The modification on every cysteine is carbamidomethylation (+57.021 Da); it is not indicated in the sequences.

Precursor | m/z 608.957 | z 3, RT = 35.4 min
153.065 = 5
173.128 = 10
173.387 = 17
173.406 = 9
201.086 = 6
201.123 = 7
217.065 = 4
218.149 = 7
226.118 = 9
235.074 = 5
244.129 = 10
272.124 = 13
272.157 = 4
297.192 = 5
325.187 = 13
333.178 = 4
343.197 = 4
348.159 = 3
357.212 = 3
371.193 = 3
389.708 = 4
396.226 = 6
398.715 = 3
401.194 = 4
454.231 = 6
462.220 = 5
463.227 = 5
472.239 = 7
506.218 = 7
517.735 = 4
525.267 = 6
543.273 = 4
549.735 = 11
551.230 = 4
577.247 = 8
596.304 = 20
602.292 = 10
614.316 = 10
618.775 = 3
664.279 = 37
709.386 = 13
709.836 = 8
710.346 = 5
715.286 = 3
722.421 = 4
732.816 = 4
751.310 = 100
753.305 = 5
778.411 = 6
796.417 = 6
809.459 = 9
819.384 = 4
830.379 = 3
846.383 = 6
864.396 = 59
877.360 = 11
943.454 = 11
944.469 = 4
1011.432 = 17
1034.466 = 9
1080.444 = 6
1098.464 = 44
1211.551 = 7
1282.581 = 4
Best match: AATVAEAISM[+15.9949]LSSDEDAK (0.99)
PTMs: oxidation on M10
Chemical formula: C74H125N19O32S
Monoisotopic mass: 1823.8459 Da
Bonds covered: 13 of 17
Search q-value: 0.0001
Protein match: Carbon monoxide dehydrogenase medium chain (cutM1, A0A0D8FX23)
Residues: 11-28
Organism: Ferrimicrobium acidiphilum
Measured neutral mass: 1823.849 Da
Order taken from the database: A1-T3, A5-E6, A17-K18
Labelled peaks:
ion	m/z
internal-AE	201.086
y2-NH3	201.123
internal-SM[+15.9949]-H2O	217.065
y2	218.149
b3-H2O	226.118
internal-SM[+15.9949]	235.074
b3	244.129
internal-AEA	272.124
b4-H2O	325.187
y3	333.178
b4	343.197
internal-ISM[+15.9949]	348.159
internal-VAEA	371.193
b5-H2O	396.226
y4	462.220
y9++	506.218
y10-CH4SO++	517.735
b6-H2O	525.267
b6	543.273
y10++	549.735
y5	577.247
b7-H2O	596.304
b7	614.316
y6	664.279
b8-H2O	709.386
y7	751.310
b9-H2O	796.417
y8-H2O	846.383
y8	864.396
b10-H2O	943.454
y9	1011.432
y10-CH4SO	1034.466
y10-H2O	1080.444
y10	1098.464
y11	1211.551
y12	1282.581

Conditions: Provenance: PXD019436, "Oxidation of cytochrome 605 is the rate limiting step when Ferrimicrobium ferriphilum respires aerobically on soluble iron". The sample originates from Ferrimicrobium acidiphilum DSM 19497. Recorded for this sample: run type: fraction series; strain: DSM 19497; material: cells; fraction: basic reverse phase fraction 08. The protein sample was treated with trypsin for digestion. Instrument: Orbitrap Fusion, HCD.